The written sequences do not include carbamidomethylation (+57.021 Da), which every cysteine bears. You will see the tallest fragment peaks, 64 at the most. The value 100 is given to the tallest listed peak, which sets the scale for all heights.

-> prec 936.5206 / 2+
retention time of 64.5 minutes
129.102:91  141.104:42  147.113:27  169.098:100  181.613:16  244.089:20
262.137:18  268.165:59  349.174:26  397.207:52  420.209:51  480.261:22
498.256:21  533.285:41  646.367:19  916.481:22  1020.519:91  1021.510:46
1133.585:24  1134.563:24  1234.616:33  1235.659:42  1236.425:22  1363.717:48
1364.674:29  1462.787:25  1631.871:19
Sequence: KLPAVETLGSTEIIASDK
How sure: very strong
Formula: C82H142N20O29; Precursor error: +0.8 ppm; Matched intensity: 58%; Backbone bonds with an ion: 10 of 17; Protein: P-type Ca(2+) transporter (SP_1551, A0A0H2UQU8); Position in protein: 336-353; Observed mass: 1871.027 Da; Order not shown by the fragments: K1-A4, E6-T7, G9-E12
Peak annotations: 147.113 -> y1, 262.137 -> y2, 349.174 -> y3, 420.209 -> y4, 533.285 -> y5, 646.367 -> y6, 1020.519 -> y10, 1133.585 -> y11, 1363.717 -> y13, 1462.787 -> y14, 129.102 -> y1-H2O, 268.165 -> internal-PAV, 397.207 -> internal-PAVE, 498.256 -> internal-PAVET

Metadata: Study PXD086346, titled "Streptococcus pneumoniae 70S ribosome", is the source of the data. The specimen is from Streptococcus pneumoniae TIGR4. The sample: strain: TIGR4; material: purified 70S ribosome; genotype: wild type; extract: in-gel trypsin digest, three gel slices. Peptides were generated by digestion with trypsin. Note that the instrument was Q Exactive HF.